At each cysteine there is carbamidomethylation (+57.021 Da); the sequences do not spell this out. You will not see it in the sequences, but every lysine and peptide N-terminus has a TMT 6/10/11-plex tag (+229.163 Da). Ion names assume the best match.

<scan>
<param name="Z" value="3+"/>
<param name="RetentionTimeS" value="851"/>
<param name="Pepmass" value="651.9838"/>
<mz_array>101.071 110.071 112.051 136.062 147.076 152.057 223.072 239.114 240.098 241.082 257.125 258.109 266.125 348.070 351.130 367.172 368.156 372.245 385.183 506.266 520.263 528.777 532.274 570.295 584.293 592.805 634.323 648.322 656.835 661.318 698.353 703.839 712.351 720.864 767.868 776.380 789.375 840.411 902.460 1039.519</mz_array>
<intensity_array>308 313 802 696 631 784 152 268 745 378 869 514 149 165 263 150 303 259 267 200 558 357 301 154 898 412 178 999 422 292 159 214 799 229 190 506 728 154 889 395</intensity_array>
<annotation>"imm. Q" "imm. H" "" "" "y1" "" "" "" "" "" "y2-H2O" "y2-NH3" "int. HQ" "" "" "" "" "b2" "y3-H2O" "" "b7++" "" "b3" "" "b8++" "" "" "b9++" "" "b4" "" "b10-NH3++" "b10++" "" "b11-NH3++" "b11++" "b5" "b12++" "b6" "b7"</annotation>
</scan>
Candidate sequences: {"AACEQLHQQQQQQQ": "99%"}
Modified residues: only the fixed ones | Molecular formula: C76[13C]4H129N26[15N]O28S | Theoretical neutral mass: 1952.9326 Da | Bond coverage: 12 of 13 | Protein: Transcriptional activator protein Pur-alpha (PURA, Q00577) | Protein positions: 290-303

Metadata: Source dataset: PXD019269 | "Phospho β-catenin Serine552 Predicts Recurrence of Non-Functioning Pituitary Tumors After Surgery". Biological source: Homo sapiens. SDS lysis of frozen tumour tissue, pooling per subgroup, trypsin digestion, TMT 4-plex labelling, basic pH RP fractionation into 12 fractions, TiO2 phosphopeptide enrichment; nanoLC-MS/MS on Orbitrap Fusion/Velos, HCD, data-dependent. Sample conditions: material: pituitary tumour tissue; clinical group: non-functioning pituitary tumour; extract: TiO2 phosphopeptide enrichment; tmt channels: non-invasive/non-recurrent (126), invasive (127, 129), recurrent (130); fraction: bRPLC fraction 8. The digest was prepared with trypsin. For these spectra the fragmentation method was HCD.